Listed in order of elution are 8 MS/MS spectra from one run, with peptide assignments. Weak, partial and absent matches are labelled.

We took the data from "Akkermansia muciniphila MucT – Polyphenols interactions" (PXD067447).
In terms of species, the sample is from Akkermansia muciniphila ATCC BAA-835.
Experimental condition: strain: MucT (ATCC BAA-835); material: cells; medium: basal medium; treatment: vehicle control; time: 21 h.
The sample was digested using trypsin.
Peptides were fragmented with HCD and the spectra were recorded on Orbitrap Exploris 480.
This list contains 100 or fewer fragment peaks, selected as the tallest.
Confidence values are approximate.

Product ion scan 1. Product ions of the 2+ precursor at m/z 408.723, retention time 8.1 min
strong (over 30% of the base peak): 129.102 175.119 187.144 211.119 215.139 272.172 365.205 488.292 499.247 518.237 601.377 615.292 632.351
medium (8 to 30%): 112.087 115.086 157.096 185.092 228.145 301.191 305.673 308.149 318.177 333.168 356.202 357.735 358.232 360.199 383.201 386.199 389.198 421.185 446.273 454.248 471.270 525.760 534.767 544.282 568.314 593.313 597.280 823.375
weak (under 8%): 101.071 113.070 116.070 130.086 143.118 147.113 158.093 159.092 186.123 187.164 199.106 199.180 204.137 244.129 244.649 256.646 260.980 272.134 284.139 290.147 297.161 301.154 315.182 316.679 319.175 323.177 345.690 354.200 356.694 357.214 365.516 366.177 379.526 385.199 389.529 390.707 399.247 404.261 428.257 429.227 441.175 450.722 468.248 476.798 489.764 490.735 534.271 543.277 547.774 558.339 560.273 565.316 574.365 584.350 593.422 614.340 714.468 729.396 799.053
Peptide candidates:
#1 SPWKNGK, 90%
Explained peaks:
* 129.10 = y1-H2O
* 130.09 = y1-NH3
* 147.11 = y1
* 157.10 = a2
* 159.09 = imm. W
* 185.09 = b2
* 186.12 = y2-H2O
* 204.14 = y2
* 301.15 = y3-NH3
* 316.68 = y5²⁺
* 318.18 = y3
* 356.69 = y6-NH3²⁺
* 365.21 = y6²⁺
* 446.27 = y4
* 632.35 = y5
* 729.40 = y6

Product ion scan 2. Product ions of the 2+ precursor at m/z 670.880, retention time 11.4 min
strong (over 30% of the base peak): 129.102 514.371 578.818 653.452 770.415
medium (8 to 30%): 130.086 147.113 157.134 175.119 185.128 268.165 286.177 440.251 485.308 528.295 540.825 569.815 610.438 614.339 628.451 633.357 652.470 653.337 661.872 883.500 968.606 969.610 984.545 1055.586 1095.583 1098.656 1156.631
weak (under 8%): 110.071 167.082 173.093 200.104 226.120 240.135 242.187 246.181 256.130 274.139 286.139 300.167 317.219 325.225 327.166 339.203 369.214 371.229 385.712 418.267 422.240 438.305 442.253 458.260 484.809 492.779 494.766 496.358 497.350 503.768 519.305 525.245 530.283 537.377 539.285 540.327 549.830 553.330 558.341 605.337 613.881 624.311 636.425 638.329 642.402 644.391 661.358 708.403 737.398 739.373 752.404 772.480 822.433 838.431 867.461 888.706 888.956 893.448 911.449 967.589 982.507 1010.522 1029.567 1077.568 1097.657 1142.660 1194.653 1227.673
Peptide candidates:
#1 LATATIHNTTAVK, 99%
Explained peaks:
* 110.07 = imm. H
* 129.10 = y1-H2O
* 130.09 = y1-NH3
* 147.11 = y1
* 157.13 = a2
* 173.09 = internal AT
* 185.13 = b2
* 246.18 = y2
* 256.13 = internal TAT-H2O
* 268.17 = b3-H2O
* 274.14 = internal TAT
* 286.18 = b3
* 317.22 = y3
* 339.20 = b4-H2O
* 385.71 = y7²⁺
* 418.27 = y4
* 440.25 = b5-H2O
* 442.25 = y8²⁺
* 458.26 = b5
* 492.78 = y9²⁺
* 503.77 = b10-H2O²⁺
* 528.30 = y10²⁺
* 539.29 = b11-H2O²⁺
* 553.33 = b6-H2O
* 569.82 = y11-H2O²⁺
* 578.82 = y11²⁺
* 605.34 = y12-H2O²⁺
* 614.34 = y12²⁺
* 633.36 = y6
* 661.87 = p-H2O²⁺
* 708.40 = b7
* 752.40 = y7-H2O
* 770.42 = y7
* 883.50 = y8
* 984.55 = y9
* 1055.59 = y10
* 1077.57 = b11-H2O
* 1095.58 = b11
* 1156.63 = y11
* 1194.65 = b12
* 1227.67 = y12

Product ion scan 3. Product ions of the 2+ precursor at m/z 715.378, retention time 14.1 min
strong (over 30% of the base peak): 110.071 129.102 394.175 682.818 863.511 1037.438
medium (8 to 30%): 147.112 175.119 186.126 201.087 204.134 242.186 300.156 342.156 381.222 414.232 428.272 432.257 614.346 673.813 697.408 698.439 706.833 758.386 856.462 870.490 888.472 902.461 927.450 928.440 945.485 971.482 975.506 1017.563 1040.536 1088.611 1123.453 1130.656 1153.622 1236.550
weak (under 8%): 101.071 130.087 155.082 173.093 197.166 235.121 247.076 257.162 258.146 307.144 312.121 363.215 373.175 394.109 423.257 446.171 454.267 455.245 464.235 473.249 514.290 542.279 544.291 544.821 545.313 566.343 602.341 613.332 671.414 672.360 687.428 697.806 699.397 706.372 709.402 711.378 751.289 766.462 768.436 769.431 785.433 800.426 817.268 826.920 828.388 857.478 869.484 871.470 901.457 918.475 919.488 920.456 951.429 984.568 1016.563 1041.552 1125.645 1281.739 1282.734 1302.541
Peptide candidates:
#1 FGHISPTSASAVQK, 90%
Explained peaks:
* 101.07 = imm. Q
* 110.07 = imm. H
* 129.10 = y1-H2O
* 130.09 = y1-NH3
* 147.11 = y1
* 257.16 = y2-H2O
* 258.15 = y2-NH3
* 342.16 = b3
* 455.25 = b4
* 514.29 = y5-H2O
* 542.28 = b5
* 613.33 = y12²⁺
* 672.36 = y7-H2O
* 706.37 = p-H2O²⁺
* 888.47 = y9
* 975.51 = y10
* 1088.61 = y11

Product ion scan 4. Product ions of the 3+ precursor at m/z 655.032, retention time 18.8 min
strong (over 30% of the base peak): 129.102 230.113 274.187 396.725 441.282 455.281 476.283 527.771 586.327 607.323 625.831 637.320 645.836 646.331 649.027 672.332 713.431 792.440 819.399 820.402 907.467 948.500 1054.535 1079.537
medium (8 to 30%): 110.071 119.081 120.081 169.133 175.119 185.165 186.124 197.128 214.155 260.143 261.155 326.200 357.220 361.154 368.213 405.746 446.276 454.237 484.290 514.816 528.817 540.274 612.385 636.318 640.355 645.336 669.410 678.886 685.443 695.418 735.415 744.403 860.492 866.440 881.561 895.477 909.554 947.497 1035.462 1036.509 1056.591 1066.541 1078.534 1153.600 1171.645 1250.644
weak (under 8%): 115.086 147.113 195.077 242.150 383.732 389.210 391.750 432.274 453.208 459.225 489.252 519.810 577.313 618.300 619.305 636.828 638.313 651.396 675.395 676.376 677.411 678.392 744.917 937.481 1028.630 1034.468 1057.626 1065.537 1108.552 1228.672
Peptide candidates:
#1 VIRDKTPVFDGKMSTLR, 99%
Explained peaks:
* 120.08 = imm. F
* 169.13 = internal PV-CO
* 175.12 = y1
* 185.17 = a2
* 186.12 = y3-H2O²⁺
* 197.13 = internal PV
* 260.14 = internal KM
* 357.22 = b6²⁺
* 368.21 = y6²⁺
* 396.73 = y7²⁺
* 405.75 = b7²⁺
* 446.28 = b8-H2O²⁺
* 454.24 = y8²⁺
* 455.28 = b8²⁺
* 459.23 = internal PVFD
* 476.28 = y4
* 484.29 = b4
* 519.81 = b9-H2O²⁺
* 527.77 = y9²⁺
* 528.82 = b9²⁺
* 586.33 = b10²⁺
* 607.32 = y5
* 612.39 = b5
* 625.83 = y11²⁺
* 649.03 = p-H2O³⁺
* 678.89 = b12²⁺
* 695.42 = b6-H2O
* 713.43 = b6
* 735.42 = y6
* 744.40 = b13²⁺
* 792.44 = y7
* 881.56 = a8
* 907.47 = y8
* 909.55 = b8
* 1054.54 = y9
* 1153.60 = y10
* 1171.65 = b10
* 1228.67 = b11
* 1250.64 = y11
Probably mixed in: TQMKFPADDVR, 2+, precursor 654.32. Ions: b2 230.11, y2 274.19, b3 361.15, b4 489.25, b5 636.32, y6 672.33, y7 819.40, y8 947.50, b9 1034.47, y9 1078.53

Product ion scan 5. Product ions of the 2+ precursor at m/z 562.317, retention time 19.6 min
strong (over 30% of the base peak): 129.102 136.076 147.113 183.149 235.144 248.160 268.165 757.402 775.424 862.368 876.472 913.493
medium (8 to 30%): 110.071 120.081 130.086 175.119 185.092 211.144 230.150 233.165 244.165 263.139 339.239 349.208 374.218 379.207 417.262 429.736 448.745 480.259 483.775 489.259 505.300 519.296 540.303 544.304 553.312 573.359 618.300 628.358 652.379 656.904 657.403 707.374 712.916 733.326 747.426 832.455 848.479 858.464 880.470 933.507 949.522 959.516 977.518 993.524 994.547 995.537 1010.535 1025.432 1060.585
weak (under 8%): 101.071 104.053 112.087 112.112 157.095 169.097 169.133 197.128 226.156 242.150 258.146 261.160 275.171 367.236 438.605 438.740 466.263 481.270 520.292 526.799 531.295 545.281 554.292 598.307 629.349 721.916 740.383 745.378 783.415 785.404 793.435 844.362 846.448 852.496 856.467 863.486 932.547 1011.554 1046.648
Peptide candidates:
#1 IFRPNFTTK, 99%
Explained peaks:
* 112.09 = imm. R-NH3
* 120.08 = imm. F
* 129.10 = y1-H2O
* 130.09 = y1-NH3
* 147.11 = y1
* 230.15 = y2-H2O
* 233.17 = a2
* 248.16 = y2
* 261.16 = b2
* 349.21 = y3
* 379.21 = b6-H2O²⁺
* 417.26 = b3
* 429.74 = b7-H2O²⁺
* 438.74 = b7²⁺
* 480.26 = b8-H2O²⁺
* 489.26 = b8²⁺
* 553.31 = p-H2O²⁺
* 628.36 = b5
* 707.37 = y6
* 747.43 = a6
* 775.42 = b6
* 846.45 = y7-NH3
* 848.48 = a7
* 858.46 = b7-H2O
* 863.49 = y7
* 876.47 = b7
* 949.52 = a8
* 959.52 = b8-H2O
* 977.52 = b8
* 993.52 = y8-NH3
* 1010.54 = y8
Probably mixed in: VYEDEGAWR, 2+, precursor 562.76. Ions: y1 175.12, b2 263.14, y5 618.30, y6 733.33, y7 862.37, y8 1025.43

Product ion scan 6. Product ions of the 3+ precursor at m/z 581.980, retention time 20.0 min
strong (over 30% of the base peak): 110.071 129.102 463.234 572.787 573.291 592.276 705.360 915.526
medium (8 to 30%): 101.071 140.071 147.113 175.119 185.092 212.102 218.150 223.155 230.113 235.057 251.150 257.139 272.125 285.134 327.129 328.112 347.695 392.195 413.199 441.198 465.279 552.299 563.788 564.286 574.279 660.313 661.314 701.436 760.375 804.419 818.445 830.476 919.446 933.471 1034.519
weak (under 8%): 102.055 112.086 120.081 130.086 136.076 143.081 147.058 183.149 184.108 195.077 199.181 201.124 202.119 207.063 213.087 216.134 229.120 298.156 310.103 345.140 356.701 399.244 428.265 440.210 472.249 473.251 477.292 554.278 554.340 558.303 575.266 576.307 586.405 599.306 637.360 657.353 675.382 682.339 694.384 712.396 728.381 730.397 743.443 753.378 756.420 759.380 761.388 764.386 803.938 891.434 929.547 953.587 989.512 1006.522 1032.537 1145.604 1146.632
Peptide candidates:
#1 HFWKLIDEGKNASKA, 99%
Explained peaks:
* 102.06 = imm. E
* 110.07 = imm. H
* 120.08 = imm. F
* 201.12 = y2-NH3
* 218.15 = y2
* 257.14 = a2
* 285.13 = b2
* 347.70 = b5-H2O²⁺
* 356.70 = b5²⁺
* 472.25 = y5-H2O
* 563.79 = b9²⁺
* 576.31 = p-NH3³⁺
* 599.31 = b4
* 637.36 = y12²⁺
* 675.38 = y7
* 694.38 = b5-H2O
* 712.40 = b5
* 730.40 = y13²⁺
* 803.94 = y14²⁺
* 804.42 = y8
* 919.45 = y9
* 1032.54 = y10
* 1145.60 = y11

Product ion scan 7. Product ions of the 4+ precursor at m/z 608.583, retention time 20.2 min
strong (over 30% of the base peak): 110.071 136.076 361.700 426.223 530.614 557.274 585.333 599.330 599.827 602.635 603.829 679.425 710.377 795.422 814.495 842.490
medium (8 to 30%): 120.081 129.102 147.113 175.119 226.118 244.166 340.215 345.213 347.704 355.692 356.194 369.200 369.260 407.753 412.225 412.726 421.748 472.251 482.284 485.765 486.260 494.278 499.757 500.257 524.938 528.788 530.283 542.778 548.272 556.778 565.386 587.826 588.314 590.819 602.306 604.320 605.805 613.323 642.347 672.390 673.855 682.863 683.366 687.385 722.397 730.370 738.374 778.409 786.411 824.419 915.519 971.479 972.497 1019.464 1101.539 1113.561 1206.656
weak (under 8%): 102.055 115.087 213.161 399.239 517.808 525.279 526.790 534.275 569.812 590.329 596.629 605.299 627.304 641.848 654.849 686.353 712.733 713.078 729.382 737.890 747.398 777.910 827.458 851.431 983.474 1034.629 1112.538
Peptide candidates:
#1 VLRPVNYPQGTPGHGSVVVETPK, 99%
Explained peaks:
* 102.06 = imm. E
* 110.07 = imm. H
* 129.10 = y1-H2O
* 136.08 = imm. Y
* 147.11 = y1
* 213.16 = b2
* 244.17 = y2
* 340.22 = b6²⁺
* 345.21 = y3
* 369.26 = b3
* 421.75 = b7²⁺
* 525.28 = b15³⁺
* 526.79 = y10²⁺
* 530.61 = y16³⁺
* 565.39 = b5
* 603.83 = y12²⁺
* 604.32 = p-NH3⁴⁺
* 672.39 = y6
* 673.86 = y14-H2O²⁺
* 679.43 = b6
* 682.86 = y14²⁺
* 683.37 = y14²⁺+i
* 737.89 = y15-H2O²⁺
* 738.37 = y15-NH3²⁺
* 778.41 = b15-H2O²⁺
* 786.41 = y16-H2O²⁺
* 795.42 = y16²⁺
* 814.50 = a7
* 842.49 = b7
* 915.52 = y9
* 1206.66 = y12
Probably mixed in: RVSELHEFNPMLGHR, 3+, precursor 607.98. Ions: y1 175.12, y3 369.20, b4 472.25, y4 482.28, b5 585.33, y5 613.32, y6 710.38, b6 722.40, y7 824.42

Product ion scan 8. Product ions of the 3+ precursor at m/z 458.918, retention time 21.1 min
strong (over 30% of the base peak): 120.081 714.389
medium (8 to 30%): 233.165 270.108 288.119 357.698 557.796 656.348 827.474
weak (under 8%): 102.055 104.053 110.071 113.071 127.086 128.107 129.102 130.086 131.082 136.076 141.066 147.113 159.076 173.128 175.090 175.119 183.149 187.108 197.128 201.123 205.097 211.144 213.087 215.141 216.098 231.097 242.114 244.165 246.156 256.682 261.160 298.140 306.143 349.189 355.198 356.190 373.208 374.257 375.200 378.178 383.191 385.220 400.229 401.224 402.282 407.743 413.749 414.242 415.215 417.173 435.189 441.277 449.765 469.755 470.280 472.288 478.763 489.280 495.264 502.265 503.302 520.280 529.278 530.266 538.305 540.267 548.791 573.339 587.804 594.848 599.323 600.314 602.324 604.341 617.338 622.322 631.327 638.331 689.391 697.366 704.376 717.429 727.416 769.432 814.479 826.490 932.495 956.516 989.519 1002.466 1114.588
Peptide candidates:
#1 GAVSFSLNPALGNK, 60%
Explained peaks:
* 120.08 = imm. F
* 129.10 = y1-H2O
* 130.09 = y1-NH3
* 131.08 = y2²⁺
* 147.11 = y1
* 261.16 = y2
* 413.75 = y8²⁺
* 414.24 = y4-NH3
* 826.49 = y8
* 1114.59 = b12